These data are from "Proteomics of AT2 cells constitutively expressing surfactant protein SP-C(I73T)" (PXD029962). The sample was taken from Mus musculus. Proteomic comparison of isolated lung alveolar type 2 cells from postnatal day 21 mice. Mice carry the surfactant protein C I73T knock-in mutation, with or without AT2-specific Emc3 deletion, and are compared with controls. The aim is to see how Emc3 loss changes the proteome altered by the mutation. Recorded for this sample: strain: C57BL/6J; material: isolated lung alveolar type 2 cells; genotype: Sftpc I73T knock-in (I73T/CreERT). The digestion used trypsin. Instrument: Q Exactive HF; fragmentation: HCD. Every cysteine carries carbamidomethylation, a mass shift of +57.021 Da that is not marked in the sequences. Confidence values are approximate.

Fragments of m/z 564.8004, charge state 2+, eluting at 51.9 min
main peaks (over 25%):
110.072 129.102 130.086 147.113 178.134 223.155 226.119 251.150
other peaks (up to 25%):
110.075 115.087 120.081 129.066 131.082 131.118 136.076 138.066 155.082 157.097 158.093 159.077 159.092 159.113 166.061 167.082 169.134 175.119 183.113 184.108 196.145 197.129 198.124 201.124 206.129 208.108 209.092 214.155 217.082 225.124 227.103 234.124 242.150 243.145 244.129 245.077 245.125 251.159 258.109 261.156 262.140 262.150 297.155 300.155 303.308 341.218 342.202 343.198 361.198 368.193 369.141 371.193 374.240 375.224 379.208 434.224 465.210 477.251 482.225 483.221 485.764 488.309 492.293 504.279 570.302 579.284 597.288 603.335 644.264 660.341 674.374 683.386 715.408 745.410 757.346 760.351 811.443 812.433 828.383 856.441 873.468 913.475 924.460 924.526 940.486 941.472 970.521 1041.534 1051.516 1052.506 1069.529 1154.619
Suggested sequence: ASPQAADLLDK
Estimated confidence: very strong
Molecular formula: C48H81N13O18
Mass error: +3.5 ppm
Intensity explained: 26%
Bond coverage: 9 of 10
From protein: Mitogen-activated protein kinase 13 (Mapk13, Q9Z1B7)
Taxon: Mus musculus
Precursor neutral mass: 1127.586 Da
Residues the ladder does not order: A1-S2
Interpreted peaks: 129.102 = y1-H2O, 130.086 = y1-NH3, 131.082 = a2, 147.113 = y1, 159.077 = b2, 244.129 = y2-H2O, 262.140 = y2, 375.224 = y3, 477.251 = y9-NH3²⁺, 485.764 = y9²⁺, 488.309 = y4, 603.335 = y5, 674.374 = y6, 745.410 = y7, 856.441 = y8-NH3, 873.468 = y8, 970.521 = y9